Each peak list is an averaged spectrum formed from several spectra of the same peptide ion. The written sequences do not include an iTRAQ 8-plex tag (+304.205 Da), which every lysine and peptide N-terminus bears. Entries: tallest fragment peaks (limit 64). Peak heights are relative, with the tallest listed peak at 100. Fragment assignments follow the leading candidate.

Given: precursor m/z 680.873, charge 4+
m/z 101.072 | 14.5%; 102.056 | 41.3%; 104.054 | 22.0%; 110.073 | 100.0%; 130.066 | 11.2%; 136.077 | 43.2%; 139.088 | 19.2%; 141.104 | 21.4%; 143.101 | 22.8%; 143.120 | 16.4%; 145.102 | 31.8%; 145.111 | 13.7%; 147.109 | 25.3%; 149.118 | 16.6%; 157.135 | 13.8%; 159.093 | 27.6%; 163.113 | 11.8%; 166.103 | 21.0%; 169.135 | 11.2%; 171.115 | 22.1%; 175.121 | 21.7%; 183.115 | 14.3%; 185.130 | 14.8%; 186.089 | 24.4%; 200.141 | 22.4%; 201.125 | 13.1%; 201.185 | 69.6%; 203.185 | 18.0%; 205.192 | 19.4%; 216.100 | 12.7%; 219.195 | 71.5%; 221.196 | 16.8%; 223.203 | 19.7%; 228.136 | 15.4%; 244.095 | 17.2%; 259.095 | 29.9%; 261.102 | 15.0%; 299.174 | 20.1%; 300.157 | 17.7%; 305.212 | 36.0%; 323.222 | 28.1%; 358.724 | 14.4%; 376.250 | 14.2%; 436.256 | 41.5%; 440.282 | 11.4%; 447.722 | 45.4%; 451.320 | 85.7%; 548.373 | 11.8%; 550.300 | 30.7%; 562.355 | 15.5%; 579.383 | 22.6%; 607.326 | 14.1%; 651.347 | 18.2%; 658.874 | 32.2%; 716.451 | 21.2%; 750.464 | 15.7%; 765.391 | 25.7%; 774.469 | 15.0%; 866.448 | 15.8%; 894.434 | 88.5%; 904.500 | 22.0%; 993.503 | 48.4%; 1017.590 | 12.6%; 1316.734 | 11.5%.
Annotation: y1 (451.32); y2 (579.38); y3²⁺ (358.72); y5 (904.50); y6 (1017.59); y9 (1316.73); y9²⁺ (658.87); b1 (436.26); b2 (550.30); b3 (651.35); b4 (765.39); b5 (894.43); b6 (993.50); y2-NH3 (562.36); a5 (866.45); internal LAN (299.17); internal GLE (300.16); Q immonium (101.07); E immonium (102.06); M immonium (104.05); H immonium (110.07); intact tag (305.21)
ID: MNTNEVLANIGLELMGHQK
Confidence: 0.99
Monoisotopic mass: 2719.4611 Da
Matched intensity: 44%
From protein: Aspartate ammonia-lyase (aspA, P0AC38)
Location: 108-126
Taxon: Escherichia coli

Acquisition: organism=Escherichia coli. The method of fragmentation was HCD.